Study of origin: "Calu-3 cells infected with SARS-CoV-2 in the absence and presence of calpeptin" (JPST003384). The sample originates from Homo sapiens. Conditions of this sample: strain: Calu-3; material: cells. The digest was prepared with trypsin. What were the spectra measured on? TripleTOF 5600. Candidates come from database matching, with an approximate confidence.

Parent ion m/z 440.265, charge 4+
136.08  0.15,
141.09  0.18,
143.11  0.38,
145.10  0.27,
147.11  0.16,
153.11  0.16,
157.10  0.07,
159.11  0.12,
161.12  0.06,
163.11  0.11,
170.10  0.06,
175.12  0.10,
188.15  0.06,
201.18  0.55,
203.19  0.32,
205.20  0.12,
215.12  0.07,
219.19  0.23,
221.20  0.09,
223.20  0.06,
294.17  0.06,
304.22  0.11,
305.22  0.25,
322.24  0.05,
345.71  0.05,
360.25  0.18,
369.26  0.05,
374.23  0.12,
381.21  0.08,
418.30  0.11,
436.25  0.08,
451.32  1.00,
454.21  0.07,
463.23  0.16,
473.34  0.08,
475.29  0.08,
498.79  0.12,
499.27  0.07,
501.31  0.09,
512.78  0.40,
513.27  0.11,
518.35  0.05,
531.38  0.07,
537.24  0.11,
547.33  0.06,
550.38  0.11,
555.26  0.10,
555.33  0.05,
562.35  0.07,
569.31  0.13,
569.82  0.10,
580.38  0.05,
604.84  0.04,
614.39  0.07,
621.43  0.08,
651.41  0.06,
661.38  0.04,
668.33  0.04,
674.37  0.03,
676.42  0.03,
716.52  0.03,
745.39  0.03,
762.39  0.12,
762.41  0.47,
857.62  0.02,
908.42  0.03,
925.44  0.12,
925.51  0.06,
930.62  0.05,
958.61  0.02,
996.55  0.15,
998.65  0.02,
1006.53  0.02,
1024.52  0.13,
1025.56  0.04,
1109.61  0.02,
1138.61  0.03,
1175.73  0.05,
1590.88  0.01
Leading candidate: [+304.2054]-ERGDYVLAVK[+304.2054]
Confidence: very strong
PTMs: an iTRAQ 8-plex tag on the N-terminus and an iTRAQ 8-plex tag on K10
Elemental formula: C65[13C]14H132N20[15N]2O22
Intensity explained: 30%
Bond coverage: 6 of 9
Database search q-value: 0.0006
Source protein: Filamin-B (FLNB, O75369)
Location: 2577-2586
Protein's organism: Homo sapiens
Stretches of unproven order: E1-D4
Fragment ions:
136.08	imm Y
451.32	y(1)
463.23	b(5)++
512.78	b(6)++
547.33	y(7)-H2O++
550.38	y(2)
569.31	b(7)++
604.84	b(8)++
621.43	y(3)
762.41	b(4)
1006.53	b(6)-H2O
1024.52	b(6)